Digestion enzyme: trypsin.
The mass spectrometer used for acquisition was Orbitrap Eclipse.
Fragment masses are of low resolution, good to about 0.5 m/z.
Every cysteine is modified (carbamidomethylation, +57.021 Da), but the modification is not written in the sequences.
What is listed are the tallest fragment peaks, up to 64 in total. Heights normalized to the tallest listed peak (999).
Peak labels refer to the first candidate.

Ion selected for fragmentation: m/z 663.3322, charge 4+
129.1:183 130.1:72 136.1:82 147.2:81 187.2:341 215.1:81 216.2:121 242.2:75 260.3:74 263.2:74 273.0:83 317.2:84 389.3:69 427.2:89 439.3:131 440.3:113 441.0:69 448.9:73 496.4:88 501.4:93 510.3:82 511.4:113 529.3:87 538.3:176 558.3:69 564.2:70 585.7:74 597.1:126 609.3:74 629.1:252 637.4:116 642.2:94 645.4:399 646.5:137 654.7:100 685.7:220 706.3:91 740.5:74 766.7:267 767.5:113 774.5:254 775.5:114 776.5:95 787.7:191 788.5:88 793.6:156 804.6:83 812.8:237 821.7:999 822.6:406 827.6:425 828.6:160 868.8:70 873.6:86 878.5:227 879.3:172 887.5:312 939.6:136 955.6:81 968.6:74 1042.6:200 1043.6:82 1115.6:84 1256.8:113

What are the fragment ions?
129.1 is y1-H2O, 136.1 is immonium Y, 147.2 is y1, 242.2 is b2-H2O, 260.3 is b2, 317.2 is y3, 448.9 is b8++, 510.3 is a4, 511.4 is y5-H2O, 529.3 is y5, 538.3 is b4, 585.7 is y17+++, 609.3 is a5, 629.1 is y12++, 637.4 is b5, 685.7 is y13++, 706.3 is b6-H2O, 740.5 is y14-H2O++, 821.7 is y16++, 827.6 is y8, 828.6 is y8 iso1, 955.6 is y9, 1042.6 is y10, 1043.6 is y10 iso1, 1256.8 is y12

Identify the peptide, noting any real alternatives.
VCDYVSATIGSQIDVSKPSNPDAVK
Certainty: 99%
Other possibilities: none